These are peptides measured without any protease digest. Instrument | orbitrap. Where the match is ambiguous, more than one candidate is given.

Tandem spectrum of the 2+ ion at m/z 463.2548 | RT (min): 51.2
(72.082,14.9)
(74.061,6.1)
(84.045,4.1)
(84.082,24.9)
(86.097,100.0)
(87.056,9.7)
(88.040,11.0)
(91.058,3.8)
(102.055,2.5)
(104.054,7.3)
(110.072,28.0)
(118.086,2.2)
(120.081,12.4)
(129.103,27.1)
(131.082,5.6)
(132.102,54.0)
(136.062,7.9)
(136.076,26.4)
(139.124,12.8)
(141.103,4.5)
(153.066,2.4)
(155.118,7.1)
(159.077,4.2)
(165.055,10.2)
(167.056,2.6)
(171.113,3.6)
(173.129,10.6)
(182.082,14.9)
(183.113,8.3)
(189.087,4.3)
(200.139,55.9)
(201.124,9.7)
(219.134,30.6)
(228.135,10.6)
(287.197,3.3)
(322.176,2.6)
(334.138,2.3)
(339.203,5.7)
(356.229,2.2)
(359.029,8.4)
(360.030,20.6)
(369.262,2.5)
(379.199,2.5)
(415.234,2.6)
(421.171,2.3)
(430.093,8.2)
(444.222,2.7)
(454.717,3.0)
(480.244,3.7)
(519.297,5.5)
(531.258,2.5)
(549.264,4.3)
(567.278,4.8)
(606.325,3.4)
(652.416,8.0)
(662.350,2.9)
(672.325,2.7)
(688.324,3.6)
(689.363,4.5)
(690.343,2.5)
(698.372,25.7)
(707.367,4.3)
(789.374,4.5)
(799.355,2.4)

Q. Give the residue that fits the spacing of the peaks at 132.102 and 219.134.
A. With a residue mass of 87.032, serine (S) matches the gap of 87.032.

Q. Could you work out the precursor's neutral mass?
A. Using (m/z − 1.00728) × 2, the mass is 924.495 Da.

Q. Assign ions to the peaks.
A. y1 +L 132.102, y2 +S 219.134, y6 698.372, b2 +NI 228.135, b3 +K 356.229, b4 +Y 519.297, b5 +S 606.325, b6 +T 707.367, y2-H2O 201.124, b3-NH3 339.203, b6-H2O 689.363, b6-NH3 690.343, a1 87.056, a2 200.139, int ST 189.087, int KYS 379.199, int KYST 480.244, immonium T 74.061, immonium K-NH3 84.082, immonium L/I 86.097, immonium Y 136.076

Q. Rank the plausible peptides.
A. NIKYSTSL [99%]